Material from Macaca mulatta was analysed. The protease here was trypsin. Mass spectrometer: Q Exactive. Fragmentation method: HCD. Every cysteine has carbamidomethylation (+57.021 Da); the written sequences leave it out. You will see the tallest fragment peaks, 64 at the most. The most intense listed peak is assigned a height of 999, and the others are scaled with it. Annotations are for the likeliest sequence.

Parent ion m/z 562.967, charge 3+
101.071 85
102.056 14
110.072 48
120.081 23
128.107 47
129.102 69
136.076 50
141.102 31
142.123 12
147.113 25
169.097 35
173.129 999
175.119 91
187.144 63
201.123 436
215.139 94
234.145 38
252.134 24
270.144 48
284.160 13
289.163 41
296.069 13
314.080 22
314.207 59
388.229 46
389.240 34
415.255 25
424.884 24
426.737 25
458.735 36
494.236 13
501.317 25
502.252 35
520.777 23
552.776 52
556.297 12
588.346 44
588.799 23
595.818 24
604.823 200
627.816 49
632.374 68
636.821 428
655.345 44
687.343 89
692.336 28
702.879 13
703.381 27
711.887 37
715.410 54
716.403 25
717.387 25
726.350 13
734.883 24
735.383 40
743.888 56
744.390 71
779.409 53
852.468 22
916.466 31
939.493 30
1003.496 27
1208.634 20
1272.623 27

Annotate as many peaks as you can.
* 110.072 = immonium H
* 141.102 = int(PA-CO)
* 169.097 = int(PA)
* 173.129 = a2
* 175.119 = y1
* 187.144 = int(LT-CO)
* 201.123 = b2
* 215.139 = int(LT)
* 252.134 = int(TPA-H2O)
* 270.144 = int(TPA)
* 314.207 = b3
* 415.255 = b4
* 426.737 = y8-CH4SO²⁺
* 458.735 = y8²⁺
* 494.236 = int(PATSH)
* 502.252 = y9²⁺
* 520.777 = y10-CH4SO²⁺
* 552.776 = y10²⁺
* 604.823 = y12-CH4SO²⁺
* 627.816 = y12-H2O²⁺
* 632.374 = y6
* 636.821 = y12²⁺
* 655.345 = y13-CH4SO²⁺
* 687.343 = y13²⁺
* 711.887 = y14-CH4SO²⁺
* 715.410 = y7-CH4SO
* 734.883 = y14-H2O²⁺
* 735.383 = y14-H2O²⁺ 13C
* 743.888 = y14²⁺
* 744.390 = y14²⁺ 13C
* 779.409 = y7
* 852.468 = y8-CH4SO
* 916.466 = y8
* 1003.496 = y9
* 1208.634 = y12-CH4SO
* 1272.623 = y12

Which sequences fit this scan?
TVLTPATSHM[Oxidation]GSVTIR
Confidence in the match: almost certain